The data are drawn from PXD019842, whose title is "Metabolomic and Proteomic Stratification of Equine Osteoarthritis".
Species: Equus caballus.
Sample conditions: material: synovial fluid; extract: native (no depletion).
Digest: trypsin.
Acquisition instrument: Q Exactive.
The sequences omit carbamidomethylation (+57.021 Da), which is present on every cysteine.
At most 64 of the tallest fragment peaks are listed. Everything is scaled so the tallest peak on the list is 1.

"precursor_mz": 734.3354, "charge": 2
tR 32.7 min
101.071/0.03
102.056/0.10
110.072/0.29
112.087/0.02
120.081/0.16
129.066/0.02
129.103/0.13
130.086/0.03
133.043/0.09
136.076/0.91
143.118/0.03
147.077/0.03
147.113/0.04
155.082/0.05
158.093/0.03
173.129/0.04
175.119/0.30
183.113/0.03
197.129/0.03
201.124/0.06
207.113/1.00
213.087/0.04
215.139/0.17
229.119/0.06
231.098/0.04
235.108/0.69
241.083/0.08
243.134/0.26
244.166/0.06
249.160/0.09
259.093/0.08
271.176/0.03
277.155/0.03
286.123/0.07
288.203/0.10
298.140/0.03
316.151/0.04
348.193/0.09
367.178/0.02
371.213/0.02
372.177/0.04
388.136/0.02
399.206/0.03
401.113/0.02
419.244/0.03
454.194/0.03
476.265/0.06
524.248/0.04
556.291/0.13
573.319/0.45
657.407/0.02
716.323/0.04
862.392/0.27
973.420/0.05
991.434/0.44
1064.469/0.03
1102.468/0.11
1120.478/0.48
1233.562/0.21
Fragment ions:
| m/z | ion |
|---|---|
| 102.056 | imm(E) |
| 112.087 | imm(R-NH3) |
| 133.043 | imm(C(cam)) |
| 136.076 | imm(Y) |
| 155.082 | PG internal |
| 158.093 | y1-NH3 |
| 175.119 | y1 |
| 207.113 | a2 |
| 215.139 | LE-CO internal |
| 231.098 | EE-CO internal |
| 235.108 | b2 |
| 241.083 | EE-H2O internal |
| 243.134 | LE internal |
| 249.160 | YL-CO internal |
| 259.093 | EE internal |
| 271.176 | y2-NH3 |
| 277.155 | YL internal |
| 286.123 | PGM internal |
| 288.203 | y2 |
| 348.193 | b3 |
| 367.178 | y6++ |
| 372.177 | LEE internal |
| 388.136 | EEE internal |
| 399.206 | PGML internal |
| 419.244 | y3 |
| 476.265 | y4 |
| 556.291 | y5-NH3 |
| 573.319 | y5 |
| 716.323 | y6-NH3 |
| 862.392 | y7 |
| 973.420 | y8-H2O |
| 991.434 | y8 |
| 1102.468 | y9-H2O |
| 1120.478 | y9 |
| 1233.562 | y10 |
Likeliest peptide: AYLEEECPGMLR - confident, 99%
Mods: only the fixed ones | Calculated mass: 1466.6534 Da | Share of listed intensity explained: 83% | Bond coverage: 10 of 11 | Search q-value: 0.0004 | Taxon: Equus caballus | Order not fixed by the main ion series: A1-Y2